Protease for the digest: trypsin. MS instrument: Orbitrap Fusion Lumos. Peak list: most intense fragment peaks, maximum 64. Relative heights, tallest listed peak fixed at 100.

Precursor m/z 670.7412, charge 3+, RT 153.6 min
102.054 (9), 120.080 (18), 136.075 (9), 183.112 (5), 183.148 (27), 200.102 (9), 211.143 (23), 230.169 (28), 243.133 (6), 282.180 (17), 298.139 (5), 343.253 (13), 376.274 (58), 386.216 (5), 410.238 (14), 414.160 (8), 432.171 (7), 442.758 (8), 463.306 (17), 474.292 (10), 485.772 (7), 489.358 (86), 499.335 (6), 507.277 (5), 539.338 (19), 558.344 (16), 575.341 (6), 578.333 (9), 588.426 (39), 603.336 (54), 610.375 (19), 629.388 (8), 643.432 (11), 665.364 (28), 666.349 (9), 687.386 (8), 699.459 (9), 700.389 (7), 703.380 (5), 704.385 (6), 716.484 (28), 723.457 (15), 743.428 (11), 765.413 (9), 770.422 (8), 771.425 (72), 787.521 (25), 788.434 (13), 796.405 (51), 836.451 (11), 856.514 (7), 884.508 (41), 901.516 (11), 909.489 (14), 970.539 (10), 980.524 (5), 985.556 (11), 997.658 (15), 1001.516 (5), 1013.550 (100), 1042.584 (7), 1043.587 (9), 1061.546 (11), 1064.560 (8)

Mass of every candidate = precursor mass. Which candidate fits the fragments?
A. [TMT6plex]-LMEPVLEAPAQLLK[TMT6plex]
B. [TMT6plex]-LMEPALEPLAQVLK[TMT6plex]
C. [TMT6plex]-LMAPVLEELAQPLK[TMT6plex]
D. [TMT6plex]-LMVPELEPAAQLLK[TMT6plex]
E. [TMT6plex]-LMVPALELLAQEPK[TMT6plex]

Pick B, [TMT6plex]-LMEPALEPLAQVLK[TMT6plex]. Matched b and y ions: 6 for A, 14 for B, 4 for C, 4 for D and 3 for E.

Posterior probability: 99%
Fragment assignments: 376.274 y1, 489.358 y2, 588.426 y3, 716.484 y4, 787.521 y5, 997.658 y7, 499.335 y7^2, 343.253 b1, 474.292 b2, 603.336 b3, 700.389 b4, 771.425 b5, 884.508 b6, 1013.550 b7, 699.459 y4-NH3, 575.341 a3, 743.428 a5, 856.514 a6, 985.556 a7, 183.148 internal PL-CO, 200.102 internal AQ, 211.143 internal PL, 243.133 internal LE, 282.180 internal PAL, 298.139 internal EPA, 410.238 internal PLAQ, 102.054 immonium E, 230.169 whole tag